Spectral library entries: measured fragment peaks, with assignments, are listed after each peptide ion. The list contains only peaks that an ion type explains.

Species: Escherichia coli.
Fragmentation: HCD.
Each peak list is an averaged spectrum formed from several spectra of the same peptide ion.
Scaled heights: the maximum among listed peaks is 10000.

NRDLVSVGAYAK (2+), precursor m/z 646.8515
129.10; 5068 "y1-H2O"
130.09; 2410 "y1-NH3"
136.08; 10000 "imm. Y"
147.11; 5771 "y1"
200.14; 941 "y2-H2O"
218.15; 6172 "y2"
381.21; 1989 "y3"
509.27; 1108 "y5"
598.33; 1187 "b5"
685.36; 1230 "b6"
686.37; 571 "b6 13C"
695.37; 883 "y7"
841.45; 1838 "b8"
884.49; 988 "a9"
885.49; 1058 "a9 13C"
912.49; 7227 "b9"
1047.56; 1429 "a10"
1075.55; 2693 "b10"
1118.60; 1174 "a11"
1119.60; 1205 "a11 13C"
1146.58; 2800 "b11"
P(correct): 0.99